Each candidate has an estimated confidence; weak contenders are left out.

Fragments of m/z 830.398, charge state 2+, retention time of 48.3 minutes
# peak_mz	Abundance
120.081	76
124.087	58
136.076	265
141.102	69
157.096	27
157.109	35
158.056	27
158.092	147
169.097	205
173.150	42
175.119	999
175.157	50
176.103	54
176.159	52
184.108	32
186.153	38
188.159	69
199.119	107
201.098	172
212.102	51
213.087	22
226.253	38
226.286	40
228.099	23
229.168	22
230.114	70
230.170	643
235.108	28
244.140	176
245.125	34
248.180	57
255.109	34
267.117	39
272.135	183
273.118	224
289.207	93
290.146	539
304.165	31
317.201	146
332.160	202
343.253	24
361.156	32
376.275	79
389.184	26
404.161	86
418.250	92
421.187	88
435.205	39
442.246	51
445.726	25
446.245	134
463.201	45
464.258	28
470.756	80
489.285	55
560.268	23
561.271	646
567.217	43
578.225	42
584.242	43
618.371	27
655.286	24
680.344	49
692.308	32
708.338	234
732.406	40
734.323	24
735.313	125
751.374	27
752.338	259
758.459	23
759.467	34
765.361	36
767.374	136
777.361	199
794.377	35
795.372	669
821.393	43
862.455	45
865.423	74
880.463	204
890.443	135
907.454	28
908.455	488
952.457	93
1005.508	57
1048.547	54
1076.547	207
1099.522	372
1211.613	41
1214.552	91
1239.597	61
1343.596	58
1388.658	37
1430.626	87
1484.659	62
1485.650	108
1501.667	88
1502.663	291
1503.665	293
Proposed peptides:
* [TMT6plex]-SEDFSLPAYMDR, almost certain
PTMs: a TMT 6/10/11-plex tag on the N-terminus | Formula: C70[13C]4H111N16[15N]O24S | Theoretical neutral mass: 1658.7813 Da | Bonds covered: 11 of 11 | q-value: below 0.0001 | Source protein: Cytochrome c oxidase subunit 4 isoform 1, mitochondrial (COX4I1, P13073) | Organism: Homo sapiens | Measured neutral mass: 1658.781 Da | Residues whose order the peaks leave open: none
Assignments: imm(F) 120.081 | imm(Y) 136.076 | PA-CO internal 141.102 | y1-H2O 157.109 | y1-NH3 158.092 | PA internal 169.097 | y1 175.119 | cleaved tag 230.170 | FS internal 235.108 | y2-H2O 272.135 | y2-NH3 273.118 | a1 289.207 | y2 290.146 | b1 317.201 | PAY internal 332.160 | y3-NH3 404.161 | a2 418.250 | y3 421.187 | b2 446.245 | PAYM internal 463.201 | b3 561.271 | y4-NH3 567.217 | PAYMD internal 578.225 | y5 655.286 | a4 680.344 | b4 708.338 | y6-H2O 734.323 | y6-NH3 735.313 | y6 752.338 | a5 767.374 | b5-H2O 777.361 | b5 795.372 | prec-H2O^2+ 821.393 | y7 865.423 | a6 880.463 | b6-H2O 890.443 | b6 908.455 | y8 952.457 | b7 1005.508 | a8 1048.547 | b8 1076.547 | y9 1099.522 | a9 1211.613 | y10 1214.552 | b9 1239.597 | y11 1343.596

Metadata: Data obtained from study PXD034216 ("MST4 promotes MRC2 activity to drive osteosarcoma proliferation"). Material from Homo sapiens was analysed. Recorded for this sample: strain: SaOS-2; material: osteosarcoma cells; tmt mix: MST4 overexpression and empty vector control, three replicates each. Enzymatic digestion was performed using trypsin. Data were collected with HCD fragmentation on Orbitrap Fusion.